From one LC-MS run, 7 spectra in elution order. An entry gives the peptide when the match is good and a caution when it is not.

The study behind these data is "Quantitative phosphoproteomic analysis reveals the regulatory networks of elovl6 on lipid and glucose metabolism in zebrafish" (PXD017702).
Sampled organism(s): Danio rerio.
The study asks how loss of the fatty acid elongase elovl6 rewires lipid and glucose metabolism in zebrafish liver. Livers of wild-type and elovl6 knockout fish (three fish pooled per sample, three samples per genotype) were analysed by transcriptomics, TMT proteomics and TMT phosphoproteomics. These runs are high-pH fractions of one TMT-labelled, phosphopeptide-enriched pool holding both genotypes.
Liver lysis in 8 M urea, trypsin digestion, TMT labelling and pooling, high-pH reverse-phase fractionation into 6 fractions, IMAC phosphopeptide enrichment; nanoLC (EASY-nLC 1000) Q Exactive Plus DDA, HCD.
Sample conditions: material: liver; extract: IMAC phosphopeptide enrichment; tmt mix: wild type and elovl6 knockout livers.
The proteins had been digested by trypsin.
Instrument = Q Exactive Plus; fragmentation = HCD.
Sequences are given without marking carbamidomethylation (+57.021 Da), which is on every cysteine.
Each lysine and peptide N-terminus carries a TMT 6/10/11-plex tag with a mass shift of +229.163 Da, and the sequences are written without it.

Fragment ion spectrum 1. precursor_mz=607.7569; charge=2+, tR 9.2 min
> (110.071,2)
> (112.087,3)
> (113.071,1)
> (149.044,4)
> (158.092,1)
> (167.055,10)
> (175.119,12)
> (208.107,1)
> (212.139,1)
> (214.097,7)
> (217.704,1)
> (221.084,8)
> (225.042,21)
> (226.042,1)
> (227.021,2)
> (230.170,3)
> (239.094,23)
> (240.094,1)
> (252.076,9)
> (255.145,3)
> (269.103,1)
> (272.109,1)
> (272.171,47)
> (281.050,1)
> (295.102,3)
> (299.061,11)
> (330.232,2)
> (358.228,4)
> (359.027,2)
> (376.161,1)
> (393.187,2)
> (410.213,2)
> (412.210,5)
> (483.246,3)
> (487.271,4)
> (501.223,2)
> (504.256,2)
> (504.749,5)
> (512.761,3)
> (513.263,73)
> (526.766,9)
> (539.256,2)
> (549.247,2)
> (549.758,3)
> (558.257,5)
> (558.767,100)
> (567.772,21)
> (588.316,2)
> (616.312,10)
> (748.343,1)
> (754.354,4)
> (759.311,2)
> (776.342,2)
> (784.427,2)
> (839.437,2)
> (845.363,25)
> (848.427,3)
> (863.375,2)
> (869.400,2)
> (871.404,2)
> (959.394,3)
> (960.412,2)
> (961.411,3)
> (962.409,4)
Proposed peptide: QEECS[Phospho]PR
Confidence: 0.99
Lower-ranked matches: none found
Monoisotopic mass: 1213.5001 Da
Mass error: -0.7 ppm
Precursor neutral mass: 1213.499 Da
Fragment annotation: immonium R-NH3 (112.087), y1-NH3 (158.092), y1 (175.119), tag ion (230.170), y2-NH3 (255.145), y2 (272.171), a1 (330.232), b1 (358.228), b2 (487.271), y4-H3PO4 (501.223), parent-H3PO4²⁺ (558.767), a3 (588.316), b3 (616.312), a4 (748.343), b4-NH3 (759.311), b4 (776.342), b5-H3PO4 (845.363)

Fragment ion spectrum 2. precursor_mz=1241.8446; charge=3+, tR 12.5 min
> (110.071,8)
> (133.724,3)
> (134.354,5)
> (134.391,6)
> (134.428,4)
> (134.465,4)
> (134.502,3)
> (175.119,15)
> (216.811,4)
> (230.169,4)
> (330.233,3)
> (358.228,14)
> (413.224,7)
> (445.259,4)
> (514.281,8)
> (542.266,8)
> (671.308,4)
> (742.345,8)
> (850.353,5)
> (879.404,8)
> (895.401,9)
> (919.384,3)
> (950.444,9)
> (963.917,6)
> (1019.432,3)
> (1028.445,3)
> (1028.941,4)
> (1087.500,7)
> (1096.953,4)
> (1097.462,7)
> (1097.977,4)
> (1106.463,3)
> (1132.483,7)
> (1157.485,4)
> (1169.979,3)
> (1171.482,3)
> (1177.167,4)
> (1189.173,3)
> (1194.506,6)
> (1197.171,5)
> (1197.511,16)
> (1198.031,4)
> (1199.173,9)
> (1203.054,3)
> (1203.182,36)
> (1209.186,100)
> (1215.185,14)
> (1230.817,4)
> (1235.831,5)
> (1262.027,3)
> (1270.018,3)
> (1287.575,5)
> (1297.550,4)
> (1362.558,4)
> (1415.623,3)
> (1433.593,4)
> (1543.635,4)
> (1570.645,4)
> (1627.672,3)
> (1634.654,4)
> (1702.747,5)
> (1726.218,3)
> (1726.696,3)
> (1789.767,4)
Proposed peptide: QSS[Phospho]TCEEAEEAHEHSGTEQAEHAHAEETHR
Confidence: 0.85
Lower-ranked matches: QSST[Phospho]CEEAEEAHEHSGTEQAEHAHAEETHR (confidence 0.10)
Localization is not certain.
Monoisotopic mass: 3722.5128 Da
Mass error: -0.2 ppm
Precursor neutral mass: 3722.512 Da
Fragment annotation (first sequence): immonium H (110.071), y1 (175.119), tag ion (230.169), a1 (330.233), b1 (358.228), y3 (413.224), b2 (445.259), b3-H3PO4 (514.281), y4 (542.266), y5 (671.308), y6 (742.345), b13-H3PO4²⁺ (850.353), y7 (879.404), y16²⁺ (895.401), y8 (950.444), y17²⁺ (963.917), y18-H2O²⁺ (1019.432), y18²⁺ (1028.445), y18²⁺ M+1 (1028.941), y9 (1087.500), y20²⁺ (1132.483), b19-H3PO4²⁺ (1169.979), parent-H3PO4³⁺ (1209.186), parent-H2O³⁺ (1235.831), b21-H3PO4²⁺ (1270.018), y11 (1287.575), b10-H3PO4 (1362.558), y12 (1415.623), b11-H3PO4 (1433.593), b12-H3PO4 (1570.645), y29-H3PO4²⁺ (1634.654), y15 (1702.747), b29-H3PO4²⁺ (1726.218), y16 (1789.767)

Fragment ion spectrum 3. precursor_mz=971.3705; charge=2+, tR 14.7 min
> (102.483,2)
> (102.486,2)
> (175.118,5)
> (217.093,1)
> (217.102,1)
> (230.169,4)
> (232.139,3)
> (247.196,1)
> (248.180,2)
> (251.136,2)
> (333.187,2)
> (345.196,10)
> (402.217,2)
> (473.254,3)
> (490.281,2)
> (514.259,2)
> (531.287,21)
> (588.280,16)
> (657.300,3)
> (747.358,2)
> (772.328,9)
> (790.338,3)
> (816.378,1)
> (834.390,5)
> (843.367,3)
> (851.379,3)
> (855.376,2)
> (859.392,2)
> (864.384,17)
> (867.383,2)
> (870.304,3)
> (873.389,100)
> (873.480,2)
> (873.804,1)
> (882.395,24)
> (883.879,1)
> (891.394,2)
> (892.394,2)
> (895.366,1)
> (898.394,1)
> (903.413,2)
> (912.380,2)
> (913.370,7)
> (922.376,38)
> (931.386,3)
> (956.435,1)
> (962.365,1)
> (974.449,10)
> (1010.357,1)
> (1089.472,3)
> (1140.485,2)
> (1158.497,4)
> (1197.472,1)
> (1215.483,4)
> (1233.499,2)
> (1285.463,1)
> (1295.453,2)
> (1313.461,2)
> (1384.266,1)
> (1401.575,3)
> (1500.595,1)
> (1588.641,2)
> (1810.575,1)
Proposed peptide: DGADS[Phospho]DAS[Phospho]SSEPTTGR
Confidence: 0.98
Lower-ranked matches: none found
Monoisotopic mass: 1940.7241 Da
Mass error: +1.2 ppm
Precursor neutral mass: 1940.726 Da
Fragment annotation: y1 (175.118), tag ion (230.169), y2 (232.139), y3 (333.187), b1 (345.196), b2 (402.217), b3 (473.254), y5-NH3 (514.259), y5 (531.287), b4 (588.280), b5-H3PO4 (657.300), y7 (747.358), b6-H3PO4 (772.328), y8-H2O (816.378), y8 (834.390), b7-H3PO4 (843.367), b6 (870.304), y9-H3PO4 (903.413), parent-H3PO4²⁺ (922.376), parent-H2O²⁺ (962.365), y10-H3PO4 (974.449), b8-H3PO4 (1010.357), y11-H3PO4 (1089.472), b11-H3PO4 (1313.461)

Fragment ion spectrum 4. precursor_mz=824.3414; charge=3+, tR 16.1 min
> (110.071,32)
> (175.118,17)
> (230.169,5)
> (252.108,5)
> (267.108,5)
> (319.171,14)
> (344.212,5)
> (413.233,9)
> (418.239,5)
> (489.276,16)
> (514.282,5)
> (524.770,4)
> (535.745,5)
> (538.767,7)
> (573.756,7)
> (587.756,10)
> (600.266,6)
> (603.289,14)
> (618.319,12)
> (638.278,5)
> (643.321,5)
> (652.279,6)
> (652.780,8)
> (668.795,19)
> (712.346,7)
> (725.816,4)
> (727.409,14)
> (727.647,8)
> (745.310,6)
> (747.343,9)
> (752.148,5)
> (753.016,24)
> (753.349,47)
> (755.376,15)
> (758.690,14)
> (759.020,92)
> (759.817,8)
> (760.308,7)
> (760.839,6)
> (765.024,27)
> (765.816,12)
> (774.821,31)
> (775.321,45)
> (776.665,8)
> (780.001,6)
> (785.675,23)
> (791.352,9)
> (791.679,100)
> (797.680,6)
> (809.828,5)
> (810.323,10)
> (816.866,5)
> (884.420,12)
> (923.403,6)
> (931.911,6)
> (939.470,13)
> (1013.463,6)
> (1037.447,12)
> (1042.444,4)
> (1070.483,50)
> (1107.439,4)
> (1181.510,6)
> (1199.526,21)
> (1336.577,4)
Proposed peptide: NS[Phospho]TES[Phospho]INHEGEEHEAVGSR
Confidence: 0.95
Lower-ranked matches: none found
Monoisotopic mass: 2470.0002 Da
Mass error: +0.9 ppm
Precursor neutral mass: 2470.002 Da
Fragment annotation: immonium H (110.071), y1 (175.118), tag ion (230.169), internal-NH (252.108), internal-HE (267.108), y3 (319.171), b1 (344.212), b2-H3PO4 (413.233), y4 (418.239), y5 (489.276), b3-H3PO4 (514.282), y10²⁺ (535.745), b8-H3PO4²⁺ (587.756), y11²⁺ (600.266), y6 (618.319), b4-H3PO4 (643.321), b9-H3PO4²⁺ (652.279), b9-H3PO4²⁺ M+1 (652.780), y12²⁺ (668.795), y13²⁺ (725.816), b11-H3PO4²⁺ (745.310), y7 (755.376), parent-H3PO4³⁺ (791.679), b12-H3PO4²⁺ (809.828), b5-H3PO4 (810.323), y15-H3PO4²⁺ (816.866), y8 (884.420), b6-H3PO4 (923.403), y17-H3PO4²⁺ (931.911), y9 (1013.463), b7-H3PO4 (1037.447), y10 (1070.483), y11-H2O (1181.510), y11 (1199.526), y12 (1336.577)

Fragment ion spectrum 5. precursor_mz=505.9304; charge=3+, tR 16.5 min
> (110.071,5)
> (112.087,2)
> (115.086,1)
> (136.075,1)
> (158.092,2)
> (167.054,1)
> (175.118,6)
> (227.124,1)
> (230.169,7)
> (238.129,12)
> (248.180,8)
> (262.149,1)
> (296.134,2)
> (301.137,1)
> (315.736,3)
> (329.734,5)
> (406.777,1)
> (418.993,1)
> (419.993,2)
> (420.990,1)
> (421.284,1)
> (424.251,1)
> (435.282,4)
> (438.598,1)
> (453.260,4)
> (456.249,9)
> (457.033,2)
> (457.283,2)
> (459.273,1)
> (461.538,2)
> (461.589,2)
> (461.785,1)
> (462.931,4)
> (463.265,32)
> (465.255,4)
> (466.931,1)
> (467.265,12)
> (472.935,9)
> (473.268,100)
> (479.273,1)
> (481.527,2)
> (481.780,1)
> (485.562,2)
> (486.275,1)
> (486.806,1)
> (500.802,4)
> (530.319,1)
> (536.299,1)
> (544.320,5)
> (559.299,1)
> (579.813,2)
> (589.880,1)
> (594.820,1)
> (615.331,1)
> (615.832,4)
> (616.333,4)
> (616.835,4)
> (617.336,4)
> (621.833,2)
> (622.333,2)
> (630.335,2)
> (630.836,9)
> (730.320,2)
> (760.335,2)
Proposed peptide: AKPNMSS[Phospho]SR
Confidence: 0.70
Lower-ranked matches: AKPNMS[Phospho]SSR (confidence 0.20); AKPNMSSS[Phospho]R (confidence 0.05)
Localization is not certain.
Precursor neutral mass: 1514.769 Da
Fragment annotation (first sequence): immonium R-NH3 (112.087), y1-NH3 (158.092), y1 (175.118), tag ion (230.169), y2 (262.149), b2²⁺ (329.734), b4²⁺ (435.282), parent-H3PO4³⁺ (473.268), b5²⁺ (500.802), b6²⁺ (544.320), y8-H3PO4²⁺ (559.299), y7-H3PO4 (760.335)

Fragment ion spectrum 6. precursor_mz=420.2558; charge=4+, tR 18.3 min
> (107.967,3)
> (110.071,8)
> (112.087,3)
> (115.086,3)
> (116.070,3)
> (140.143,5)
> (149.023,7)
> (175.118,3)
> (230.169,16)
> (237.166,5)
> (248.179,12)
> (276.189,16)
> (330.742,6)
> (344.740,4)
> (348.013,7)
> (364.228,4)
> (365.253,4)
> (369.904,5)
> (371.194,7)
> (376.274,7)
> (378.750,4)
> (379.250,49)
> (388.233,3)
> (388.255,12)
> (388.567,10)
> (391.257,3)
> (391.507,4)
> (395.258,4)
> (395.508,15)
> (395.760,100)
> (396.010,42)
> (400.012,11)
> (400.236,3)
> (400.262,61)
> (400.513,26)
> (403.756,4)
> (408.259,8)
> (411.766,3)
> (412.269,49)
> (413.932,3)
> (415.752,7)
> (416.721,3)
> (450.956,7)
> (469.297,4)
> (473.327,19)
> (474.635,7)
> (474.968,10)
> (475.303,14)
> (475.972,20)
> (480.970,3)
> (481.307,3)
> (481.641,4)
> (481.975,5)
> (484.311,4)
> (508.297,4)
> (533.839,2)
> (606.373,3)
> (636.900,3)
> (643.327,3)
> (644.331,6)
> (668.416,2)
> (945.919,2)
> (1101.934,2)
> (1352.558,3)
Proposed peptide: TKS[Phospho]PPRPK
Confidence: 0.95
Lower-ranked matches: none found
Monoisotopic mass: 1676.9947 Da
Mass error: -0.4 ppm
Precursor neutral mass: 1676.994 Da
Fragment annotation: immonium R-NH3 (112.087), tag ion (230.169), y2²⁺ (237.166), b2²⁺ (344.740), y1 (376.274), b3-H3PO4²⁺ (379.250), parent-H3PO4⁴⁺ (395.760), parent-H3PO4⁴⁺ M+1 (396.010), y5-NH3²⁺ (403.756), y5²⁺ (412.269), parent-H2O⁴⁺ (415.752), y2 (473.327)

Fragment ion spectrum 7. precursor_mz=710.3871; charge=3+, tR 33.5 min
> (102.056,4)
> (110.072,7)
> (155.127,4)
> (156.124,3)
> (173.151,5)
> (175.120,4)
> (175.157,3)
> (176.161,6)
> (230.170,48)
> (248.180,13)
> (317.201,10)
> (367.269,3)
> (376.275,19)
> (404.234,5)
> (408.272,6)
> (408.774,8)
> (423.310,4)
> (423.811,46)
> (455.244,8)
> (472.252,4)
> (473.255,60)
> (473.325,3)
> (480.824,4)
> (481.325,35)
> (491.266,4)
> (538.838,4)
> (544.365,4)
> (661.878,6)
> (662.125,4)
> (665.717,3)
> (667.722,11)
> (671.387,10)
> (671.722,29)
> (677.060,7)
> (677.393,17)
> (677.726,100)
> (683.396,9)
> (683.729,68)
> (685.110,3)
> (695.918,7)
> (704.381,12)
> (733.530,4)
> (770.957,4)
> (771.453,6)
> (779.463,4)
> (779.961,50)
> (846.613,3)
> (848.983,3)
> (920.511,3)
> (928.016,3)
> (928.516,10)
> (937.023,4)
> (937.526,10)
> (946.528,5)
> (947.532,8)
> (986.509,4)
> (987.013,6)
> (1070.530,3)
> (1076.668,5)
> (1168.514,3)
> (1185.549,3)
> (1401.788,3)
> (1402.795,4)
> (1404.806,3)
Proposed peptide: SSS[Phospho]PASNLDDLKK
Confidence: 0.90
Lower-ranked matches: SSSPAS[Phospho]NLDDLKK (confidence 0.10)
Localization is not certain.
Monoisotopic mass: 2128.1386 Da
Mass error: +0.4 ppm
Precursor neutral mass: 2128.139 Da
Fragment annotation (first sequence): tag ion (230.170), b1 (317.201), y2²⁺ (367.269), y1 (376.275), b2 (404.234), y3²⁺ (423.811), b3-H3PO4 (473.255), y4²⁺ (481.325), y5²⁺ (538.838), parent-H3PO4³⁺ (677.726), y8²⁺ (695.918), parent-H2O³⁺ (704.381), y2 (733.530), y10-H2O²⁺ (770.957), y10-NH3²⁺ (771.453), y10²⁺ (779.961), y3 (846.613), b9-H3PO4 (1070.530), y5 (1076.668), b9 (1168.514), b10-H3PO4 (1185.549)